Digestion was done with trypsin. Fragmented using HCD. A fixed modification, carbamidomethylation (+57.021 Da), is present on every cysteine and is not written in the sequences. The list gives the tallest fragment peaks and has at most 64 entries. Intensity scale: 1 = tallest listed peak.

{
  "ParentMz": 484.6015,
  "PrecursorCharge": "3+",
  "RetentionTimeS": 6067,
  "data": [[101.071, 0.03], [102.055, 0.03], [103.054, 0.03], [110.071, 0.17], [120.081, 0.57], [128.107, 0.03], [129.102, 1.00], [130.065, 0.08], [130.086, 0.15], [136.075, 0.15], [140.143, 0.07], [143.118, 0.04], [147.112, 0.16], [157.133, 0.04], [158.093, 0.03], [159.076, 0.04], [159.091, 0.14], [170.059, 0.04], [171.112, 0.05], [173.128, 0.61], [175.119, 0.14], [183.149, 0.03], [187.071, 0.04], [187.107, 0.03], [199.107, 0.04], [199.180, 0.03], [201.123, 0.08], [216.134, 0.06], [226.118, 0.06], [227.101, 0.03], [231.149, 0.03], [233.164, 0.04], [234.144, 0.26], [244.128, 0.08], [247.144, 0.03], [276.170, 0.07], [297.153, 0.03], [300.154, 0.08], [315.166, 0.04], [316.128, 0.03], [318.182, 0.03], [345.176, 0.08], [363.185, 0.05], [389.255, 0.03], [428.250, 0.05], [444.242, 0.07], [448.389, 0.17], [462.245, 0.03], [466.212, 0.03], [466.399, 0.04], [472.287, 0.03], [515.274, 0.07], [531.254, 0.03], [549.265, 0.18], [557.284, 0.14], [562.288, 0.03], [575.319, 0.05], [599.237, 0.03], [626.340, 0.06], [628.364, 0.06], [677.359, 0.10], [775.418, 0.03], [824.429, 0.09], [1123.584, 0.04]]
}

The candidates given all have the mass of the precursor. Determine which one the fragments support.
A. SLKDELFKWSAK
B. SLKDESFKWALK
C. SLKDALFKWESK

Option C, SLKDALFKWESK. b and y ions that find a matching peak: 6 for A, 6 for B and 12 for C.

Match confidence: confident, 99%
Explained peaks:
102.055 imm E
120.081 imm F
129.102 y1-H2O
130.086 y1-NH3
147.112 y1
159.076 internal DA-CO
159.091 imm W
173.128 a2
187.071 internal DA
201.123 b2
216.134 y2-H2O
234.144 y2
244.128 internal KD
276.170 internal FK
300.154 internal DAL
315.166 internal KDA
316.128 internal WE
345.176 y3-H2O
363.185 y3
389.255 internal LFK
428.250 internal LKDA
444.242 b4
462.245 internal FKW
531.254 y4-H2O
549.265 y4
562.288 y9++
626.340 y10++
628.364 b6
677.359 y5
824.429 y6
1123.584 y9